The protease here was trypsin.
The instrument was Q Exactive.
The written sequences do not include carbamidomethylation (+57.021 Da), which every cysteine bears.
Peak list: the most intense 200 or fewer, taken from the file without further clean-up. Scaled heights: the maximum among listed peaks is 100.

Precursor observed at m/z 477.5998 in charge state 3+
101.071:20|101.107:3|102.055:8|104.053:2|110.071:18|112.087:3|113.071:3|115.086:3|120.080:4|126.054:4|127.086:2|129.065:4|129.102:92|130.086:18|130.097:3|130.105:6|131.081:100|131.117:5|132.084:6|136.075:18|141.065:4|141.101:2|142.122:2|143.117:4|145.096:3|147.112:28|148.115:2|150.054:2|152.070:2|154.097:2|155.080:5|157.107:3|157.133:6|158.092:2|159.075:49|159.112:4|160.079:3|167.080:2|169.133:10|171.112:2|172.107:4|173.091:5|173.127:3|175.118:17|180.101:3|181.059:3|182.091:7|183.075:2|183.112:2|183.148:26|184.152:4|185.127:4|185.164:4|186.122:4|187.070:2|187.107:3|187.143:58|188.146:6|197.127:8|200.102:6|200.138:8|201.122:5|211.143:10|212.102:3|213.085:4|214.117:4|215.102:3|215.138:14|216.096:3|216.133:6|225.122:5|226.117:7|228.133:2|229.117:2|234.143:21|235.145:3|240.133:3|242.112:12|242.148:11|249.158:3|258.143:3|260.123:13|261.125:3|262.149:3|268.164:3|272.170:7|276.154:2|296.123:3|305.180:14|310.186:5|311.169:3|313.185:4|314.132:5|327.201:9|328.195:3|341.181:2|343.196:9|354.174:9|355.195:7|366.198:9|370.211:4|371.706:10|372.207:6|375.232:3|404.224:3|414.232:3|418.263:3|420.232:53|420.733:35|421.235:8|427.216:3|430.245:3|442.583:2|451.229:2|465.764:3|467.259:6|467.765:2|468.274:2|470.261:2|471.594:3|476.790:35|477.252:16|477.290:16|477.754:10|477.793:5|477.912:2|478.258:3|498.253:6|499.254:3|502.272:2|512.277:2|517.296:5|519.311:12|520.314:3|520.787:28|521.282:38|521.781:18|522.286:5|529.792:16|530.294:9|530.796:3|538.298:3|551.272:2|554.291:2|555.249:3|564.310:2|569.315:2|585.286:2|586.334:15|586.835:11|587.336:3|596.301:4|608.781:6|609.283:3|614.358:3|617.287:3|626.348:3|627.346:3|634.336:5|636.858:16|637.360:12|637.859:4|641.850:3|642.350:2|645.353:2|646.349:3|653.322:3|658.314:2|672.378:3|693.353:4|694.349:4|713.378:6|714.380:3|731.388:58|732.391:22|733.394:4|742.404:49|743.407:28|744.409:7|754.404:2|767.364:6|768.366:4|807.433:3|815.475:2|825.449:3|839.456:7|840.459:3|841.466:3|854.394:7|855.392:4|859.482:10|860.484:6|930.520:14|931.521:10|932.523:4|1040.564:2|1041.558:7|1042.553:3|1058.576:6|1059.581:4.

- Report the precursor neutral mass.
  Taking the proton mass 1.00728 off the m/z and then multiplying by 3 gives 1429.778 Da.

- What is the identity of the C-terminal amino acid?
  Lysine, written K.

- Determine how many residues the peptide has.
  Length: 14 residues.

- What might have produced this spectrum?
  * SATIQAKPDTLASK (0.99)

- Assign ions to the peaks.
  131.081 → a2
129.102 → y1-H2O
187.143 → int TI-CO
731.388 → y7
159.075 → b2
521.282 → y10-NH3 2+
147.112 → y1
520.787 → y10-H2O 2+
732.391 → y7 13C
234.143 → y2
101.071 → Q immonium
521.781 → y10-NH3 2+ 13C
130.086 → y1-NH3
636.858 → y12 2+
529.792 → y10 2+
586.334 → y11 2+
930.520 → y9
215.138 → int TI
305.180 → y3
260.123 → b3
519.311 → y5
242.112 → b3-H2O
637.360 → y12 2+ 13C
586.835 → y11 2+ 13C
242.148 → int IQ
931.521 → y9 13C
859.482 → y8
530.294 → y10 2+ 13C
366.198 → y7 2+
343.196 → int TIQ
197.127 → int TI-H2O
200.138 → int AK
355.195 → b4-H2O
1041.558 → y10-NH3
200.102 → int QA
498.253 → b10-H2O 2+
130.105 → y1-H2O 13C
216.133 → y2-H2O
1058.576 → y10
713.378 → y7-H2O
132.084 → a2 13C
860.484 → y8 13C
188.146 → int TI-CO 13C
157.133 → int LA-CO
634.336 → y6
155.080 → int AT-H2O
522.286 → y10-NH3 2+ 13C2
201.122 → y4-NH3 2+
173.091 → int AT
314.132 → int PDT
172.107 → int QA-CO
637.859 → y12 2+ 13C2
185.127 → int LA
141.065 → b2-H2O
1059.581 → y10 13C
213.085 → int PD
733.394 → y7 13C2
313.185 → int IQA
932.523 → y9 13C2
430.245 → y8 2+
418.263 → y4
296.123 → int PDT-H2O
414.232 → int ATIQ
465.764 → y9 2+
427.216 → int PDTL
672.378 → y13 2+
145.096 → int AT-CO
328.195 → int QAK
587.336 → y11 2+ 13C2
160.079 → b2 13C
261.125 → b3 13C
530.796 → y10 2+ 13C2
235.145 → y2 13C
520.314 → y5 13C
714.380 → y7-H2O 13C
1042.553 → y10-NH3 13C
101.107 → K immonium
471.594 → prec-H2O 3+
341.181 → int KPD
585.286 → int PDTLAS
554.291 → b6-H2O
148.115 → y1 13C
1040.564 → y10-H2O